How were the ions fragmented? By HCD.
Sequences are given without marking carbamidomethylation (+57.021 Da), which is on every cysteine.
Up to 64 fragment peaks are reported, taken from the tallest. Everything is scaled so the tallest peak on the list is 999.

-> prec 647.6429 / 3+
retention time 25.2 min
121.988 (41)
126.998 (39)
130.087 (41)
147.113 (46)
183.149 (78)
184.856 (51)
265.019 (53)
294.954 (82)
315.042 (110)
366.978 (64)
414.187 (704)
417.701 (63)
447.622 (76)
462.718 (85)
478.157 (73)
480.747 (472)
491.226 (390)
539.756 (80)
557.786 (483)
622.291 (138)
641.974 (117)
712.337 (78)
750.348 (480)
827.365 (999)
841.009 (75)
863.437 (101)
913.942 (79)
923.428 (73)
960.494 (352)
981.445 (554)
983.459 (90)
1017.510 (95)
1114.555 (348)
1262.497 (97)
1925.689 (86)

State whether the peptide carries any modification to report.
No.

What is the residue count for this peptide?
It has 17 residues.

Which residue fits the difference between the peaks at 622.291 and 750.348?
Gap 128.057: glutamine (Q), residue mass 128.059.

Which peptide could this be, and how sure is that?
PNSRQEDPGPIQSQMEK, secure

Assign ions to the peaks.
147.113: y1, 622.291: y5, 750.348: y6, 863.437: y7, 960.494: y8, 480.747: y8++, 1017.510: y9, 1114.555: y10, 557.786: y10++, 712.337: b6, 827.365: b7, 414.187: b7++, 462.718: b8++, 981.445: b9, 491.226: b9++, 539.756: b10++, 130.087: y1-NH3, 913.942: y16-NH3++, 641.974: prec-NH3+++

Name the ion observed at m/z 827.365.
Ion b7 is the peak at m/z 827.365: the first 7 residues (PNSRQED), charge 1+.

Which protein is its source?
Cyclin-dependent kinase-like 3 (CDKL3, Q8IVW4), residues 475 to 491.